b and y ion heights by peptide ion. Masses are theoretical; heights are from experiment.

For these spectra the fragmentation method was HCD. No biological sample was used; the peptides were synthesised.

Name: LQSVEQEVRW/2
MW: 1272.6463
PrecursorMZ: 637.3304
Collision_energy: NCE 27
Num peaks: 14
205.10 120 y1
242.15 420 b2
329.18 110 b3
361.20 90 y2
460.27 70 y3
535.29 30 b9++
580.79 50 y9++
589.31 60 y4
717.37 140 y5
846.41 300 y6
945.48 200 y7
1032.51 999 y8
1069.56 30 b9
1160.57 40 y9

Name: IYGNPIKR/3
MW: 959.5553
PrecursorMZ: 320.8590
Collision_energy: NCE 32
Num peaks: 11
175.12 440 y1
257.18 300 y4++
277.15 20 b2
303.21 200 y2
314.20 40 y5++
342.71 30 y6++
416.30 230 y3
424.24 20 y7++
513.35 999 y4
627.39 160 y5
684.42 420 y6

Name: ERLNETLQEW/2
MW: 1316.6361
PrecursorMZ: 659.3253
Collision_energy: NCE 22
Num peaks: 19
205.10 500 y1
286.15 30 b2
334.14 300 y2
372.19 20 b6++
399.24 20 b3
428.73 40 b7++
462.20 160 y3
492.76 140 b8++
513.28 50 b4
557.28 300 b9++
575.28 40 y4
642.32 170 b5
676.33 40 y5
743.37 180 b6
805.37 20 y6
856.45 500 b7
984.51 999 b8
1032.50 20 y8
1113.55 699 b9

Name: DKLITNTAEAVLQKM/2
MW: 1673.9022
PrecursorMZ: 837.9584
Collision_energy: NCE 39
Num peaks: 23
150.06 40 y1
244.13 759 b2
278.15 849 y2
357.21 999 b3
406.21 130 y3
470.30 250 b4
493.76 30 b9++
519.30 240 y4
529.28 30 b10++
571.34 50 b5
618.36 90 y5
689.40 90 y6
786.44 40 b7
818.44 40 y7
857.47 30 b8
889.48 40 y8
986.52 70 b9
990.53 30 y9
1057.55 120 b10
1104.57 30 y10
1156.62 60 b11
1205.62 70 y11
1318.70 10 y12

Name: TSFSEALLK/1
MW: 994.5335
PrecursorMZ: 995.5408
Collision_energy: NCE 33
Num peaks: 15
147.11 350 y1
189.09 162 b2
260.20 537 y2
336.16 175 b3
373.28 662 y3
423.19 237 b4
444.32 887 y4
552.23 325 b5
573.36 237 y5
623.27 999 b6
660.39 287 y6
736.35 375 b7
807.46 150 y7
849.44 87 b8
894.49 62 y8

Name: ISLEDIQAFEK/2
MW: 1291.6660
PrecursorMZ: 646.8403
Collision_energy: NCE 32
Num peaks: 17
147.11 120 y1
201.12 839 b2
276.16 150 y2
314.21 40 b3
423.22 360 y3
443.25 90 b4
494.26 519 y4
546.78 40 y9++
558.28 120 b5
590.30 10 y10++
622.32 410 y5
671.36 20 b6
735.40 410 y6
850.43 939 y7
979.47 999 y8
1092.56 629 y9
1179.59 859 y10

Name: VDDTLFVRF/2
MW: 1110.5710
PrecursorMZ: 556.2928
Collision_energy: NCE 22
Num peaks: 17
166.09 60 y1
215.10 420 b2
322.19 260 y2
330.13 200 b3
421.26 260 y3
431.18 240 b4
449.25 20 y7++
473.75 200 b8++
544.26 300 b5
568.32 999 y4
681.41 400 y5
691.33 100 b6
782.46 210 y6
790.40 70 b7
897.48 569 y7
946.50 60 b8
1012.51 280 y8

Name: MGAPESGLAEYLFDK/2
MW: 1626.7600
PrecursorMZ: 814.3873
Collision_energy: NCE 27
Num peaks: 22
147.11 30 y1
189.07 100 b2
260.11 110 b3
262.14 40 y2
357.16 10 b4
409.21 60 y3
486.20 30 b5
522.29 30 y4
573.23 20 b6
684.84 999 y12++
720.36 130 y13++
743.34 20 b8
814.40 300 y6
885.44 100 y7
943.42 10 b10
998.52 40 y8
1055.54 110 y9
1142.57 180 y10
1271.62 70 y11
1368.67 160 y12
1439.71 10 y13
1496.73 20 y14

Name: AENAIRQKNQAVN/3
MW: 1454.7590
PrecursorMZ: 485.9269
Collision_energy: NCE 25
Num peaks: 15
133.06 480 y1
201.09 310 b2
232.13 50 y2
386.17 70 b4
479.26 40 y8++
513.28 30 b9++
535.81 40 y9++
571.33 180 y10++
577.31 60 b10++
612.83 260 b11++
628.35 999 y11++
655.35 30 b6
662.36 320 b12++
692.87 150 y12++
783.41 40 b7

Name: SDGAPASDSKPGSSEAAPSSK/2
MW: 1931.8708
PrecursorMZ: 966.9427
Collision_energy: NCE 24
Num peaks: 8
418.23 599 y4
701.27 200 b8
801.88 999 y17++
865.91 999 y19++
916.40 200 b10
1017.48 599 y11
1232.61 200 y13
1515.66 400 b17

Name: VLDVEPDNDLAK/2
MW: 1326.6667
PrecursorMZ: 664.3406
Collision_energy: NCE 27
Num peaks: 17
147.11 20 y1
213.16 290 b2
218.15 20 y2
328.19 509 b3
331.23 20 y3
386.70 30 y7++
427.26 110 b4
446.26 10 y4
556.30 130 b5
560.30 50 y5
614.81 30 y11++
675.33 30 y6
772.38 999 y7
901.43 390 y8
1000.49 200 y9
1115.52 609 y10
1228.61 40 y11

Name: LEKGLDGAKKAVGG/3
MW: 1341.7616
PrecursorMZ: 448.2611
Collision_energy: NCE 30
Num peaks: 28
133.06 150 y2
232.13 50 y3
243.13 190 b2
280.18 20 y6++
303.17 20 y4
315.70 30 y7++
328.68 10 b6++
344.21 410 y8++
371.23 20 b3
401.72 50 y9++
428.25 30 b4
431.26 70 y5
458.27 30 y10++
486.78 370 y11++
520.81 20 b10++
541.33 30 b5
550.82 999 y12++
556.33 40 b11++
559.36 70 y6
605.86 40 b12++
615.35 450 y13++
630.39 10 y7
656.36 80 b6
687.41 80 y8
713.38 10 b7
802.44 60 y9
915.53 10 y10
972.55 60 y11